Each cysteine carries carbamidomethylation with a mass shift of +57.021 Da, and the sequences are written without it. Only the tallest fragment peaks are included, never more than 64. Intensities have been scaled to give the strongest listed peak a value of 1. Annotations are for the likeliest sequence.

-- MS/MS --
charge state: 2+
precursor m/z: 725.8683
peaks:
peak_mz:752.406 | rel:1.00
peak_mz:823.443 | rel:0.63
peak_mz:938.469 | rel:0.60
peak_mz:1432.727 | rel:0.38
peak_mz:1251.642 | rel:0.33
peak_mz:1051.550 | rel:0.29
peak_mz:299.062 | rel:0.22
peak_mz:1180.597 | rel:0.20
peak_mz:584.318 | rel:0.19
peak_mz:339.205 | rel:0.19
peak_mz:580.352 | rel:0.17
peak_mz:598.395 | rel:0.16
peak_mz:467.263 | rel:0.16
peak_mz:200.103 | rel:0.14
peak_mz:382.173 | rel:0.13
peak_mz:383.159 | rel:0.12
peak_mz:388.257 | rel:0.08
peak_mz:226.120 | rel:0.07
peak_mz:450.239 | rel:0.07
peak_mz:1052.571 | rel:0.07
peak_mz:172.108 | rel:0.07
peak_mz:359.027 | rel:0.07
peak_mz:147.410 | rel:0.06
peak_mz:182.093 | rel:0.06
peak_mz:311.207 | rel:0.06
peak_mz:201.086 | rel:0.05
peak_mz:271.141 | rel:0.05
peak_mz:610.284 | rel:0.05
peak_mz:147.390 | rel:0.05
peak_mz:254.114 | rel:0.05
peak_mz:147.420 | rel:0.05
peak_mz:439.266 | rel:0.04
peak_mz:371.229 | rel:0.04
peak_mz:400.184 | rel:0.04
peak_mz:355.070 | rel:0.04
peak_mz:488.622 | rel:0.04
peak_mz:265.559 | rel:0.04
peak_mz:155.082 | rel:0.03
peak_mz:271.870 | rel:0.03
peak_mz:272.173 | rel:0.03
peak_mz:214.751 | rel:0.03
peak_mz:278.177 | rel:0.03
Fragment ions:
272.173	y2+ +PR
584.318	y5+ +PNT
752.406	y7+ +PA
823.443	y8+ +A
938.469	y9+ +D
1051.550	y10+ +L
1180.597	y11+ +E
1251.642	y12+ +A
200.103	b2+ +QA
271.141	b3+ +A
400.184	b4+ +E
182.093	b2-H2O+
254.114	b3-NH3+
382.173	b4-H2O+
383.159	b4-NH3+
610.284	b6-H2O+
172.108	a2+
201.086	int(AE)
Possible identities:
1. QAAELDAPAPNTPR 99%
Precursor error: +0.6 ppm; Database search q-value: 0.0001; Protein: CAP-Gly domain-containing linker protein 1-like isoform X1 (LOC113491690, A0A7E5V8H7); Residues: 1781-1794; Taxon: Trichoplusia ni; Observed mass: 1449.722 Da; Order not shown by the fragments: Q1-A2, P8-A9, P10-T12, P13-R14

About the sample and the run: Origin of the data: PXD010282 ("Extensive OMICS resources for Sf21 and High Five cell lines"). The study covers Spodoptera frugiperda and Trichoplusia ni. Sample details: strain: High Five; material: cells; extract: tryptic peptides, high pH reversed-phase prefractionated; method: MaxQuant Andromeda peak list, HCD FTMS. The peptides result from digestion with trypsin. Charge deconvolution was applied to those fragments whose charge was readable.